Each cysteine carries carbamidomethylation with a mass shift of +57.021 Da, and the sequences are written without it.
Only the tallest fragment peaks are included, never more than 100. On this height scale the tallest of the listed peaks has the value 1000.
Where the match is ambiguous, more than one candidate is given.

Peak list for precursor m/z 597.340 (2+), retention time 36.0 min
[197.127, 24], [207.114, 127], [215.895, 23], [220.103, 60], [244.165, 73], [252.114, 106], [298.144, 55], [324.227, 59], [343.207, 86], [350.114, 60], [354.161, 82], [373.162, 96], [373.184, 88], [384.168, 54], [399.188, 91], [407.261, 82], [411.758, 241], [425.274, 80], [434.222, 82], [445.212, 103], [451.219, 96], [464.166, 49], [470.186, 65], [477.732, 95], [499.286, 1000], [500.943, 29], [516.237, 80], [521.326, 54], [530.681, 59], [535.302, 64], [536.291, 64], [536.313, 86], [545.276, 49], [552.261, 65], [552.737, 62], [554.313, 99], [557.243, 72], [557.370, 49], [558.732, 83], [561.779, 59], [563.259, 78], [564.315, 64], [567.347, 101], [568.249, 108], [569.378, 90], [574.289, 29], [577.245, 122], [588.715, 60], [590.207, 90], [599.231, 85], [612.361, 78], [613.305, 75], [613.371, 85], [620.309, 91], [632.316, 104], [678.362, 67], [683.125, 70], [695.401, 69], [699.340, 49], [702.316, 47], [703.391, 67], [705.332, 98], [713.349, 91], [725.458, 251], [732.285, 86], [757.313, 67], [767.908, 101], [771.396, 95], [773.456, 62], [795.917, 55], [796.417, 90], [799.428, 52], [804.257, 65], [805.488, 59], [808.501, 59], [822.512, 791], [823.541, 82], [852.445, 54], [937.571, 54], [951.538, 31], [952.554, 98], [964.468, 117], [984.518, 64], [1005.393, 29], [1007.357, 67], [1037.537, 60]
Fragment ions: 324.227: PLL internal, 354.161: b3-H2O, 411.758: y8++, 451.219: b4-H2O, 499.286: y5, 612.361: y6, 695.401: b6, 725.458: y7, 805.488: y8-NH3, 822.512: y8, 951.538: y9
Candidate peptides:
* ELEPLLPPSAK (99%)
Theoretical neutral mass: 1192.6703 Da
Intensity explained: 33%
Backbone bonds with an ion: 5 of 10
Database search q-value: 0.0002
Measured neutral mass: 1192.665 Da
Residues whose order the peaks leave open: E1-L2, P7-K11

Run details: The material is from Caulobacter vibrioides NA1000. Digestion enzyme: trypsin. Instrument: timsTOF Pro.